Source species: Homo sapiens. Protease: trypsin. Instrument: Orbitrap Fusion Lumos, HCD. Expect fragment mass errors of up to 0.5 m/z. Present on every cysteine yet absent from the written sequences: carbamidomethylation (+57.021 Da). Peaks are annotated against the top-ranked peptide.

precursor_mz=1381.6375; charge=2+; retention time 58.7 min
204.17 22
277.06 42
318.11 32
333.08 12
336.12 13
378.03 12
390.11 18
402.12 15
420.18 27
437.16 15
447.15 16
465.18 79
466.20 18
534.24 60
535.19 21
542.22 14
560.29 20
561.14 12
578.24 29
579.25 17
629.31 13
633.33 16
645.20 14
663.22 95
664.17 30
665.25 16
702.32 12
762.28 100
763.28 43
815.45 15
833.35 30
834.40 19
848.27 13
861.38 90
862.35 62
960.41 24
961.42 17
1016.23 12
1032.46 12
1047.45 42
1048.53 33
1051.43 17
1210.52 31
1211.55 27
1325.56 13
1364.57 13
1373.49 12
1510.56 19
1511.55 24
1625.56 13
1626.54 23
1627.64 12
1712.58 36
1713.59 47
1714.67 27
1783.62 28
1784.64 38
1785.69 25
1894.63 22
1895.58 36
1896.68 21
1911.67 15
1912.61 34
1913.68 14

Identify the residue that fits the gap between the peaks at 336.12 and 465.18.
Here the gap is 129.06, a match for glutamate (E) with its residue mass of 129.04.

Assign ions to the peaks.
204.17 is y2, 333.08 is y3, 420.18 is y4, 534.24 is y5, 663.22 is y6, 762.28 is y7, 861.38 is y8, 960.41 is y9, 1047.45 is y10, 1210.52 is y11, 1510.56 is y14, 1625.56 is y15, 1712.58 is y16, 1783.62 is y17, 1911.67 is y18, 336.12 is b3, 465.18 is b4, 578.24 is b5, 665.25 is b6, 402.12 is y4-18, 645.20 is y6-18, 318.11 is b3-18, 447.15 is b4-18, 560.29 is b5-18, 833.35 is b8-18, 1032.46 is b10-18, 1784.64 is b17-18, 437.16 is a4, 1364.57 is y13-17 or b13-17, 466.20 is b4+i, 535.19 is y5+i, 664.17 is y6+i, 763.28 is y7+i, 834.40 is b8-18+i, 862.35 is y8+i, 1048.53 is y10+i, 1211.55 is y11+i, 1713.59 is y16+i

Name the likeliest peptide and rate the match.
STFEISSVQASDEGNYSVVVENSEGK (prob. 99%)

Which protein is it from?
Titin (TTN, Q8WZ42), residues 33543 to 33568.

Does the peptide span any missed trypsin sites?
No site was missed.

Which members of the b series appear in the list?
b3, b4, b5 and b6.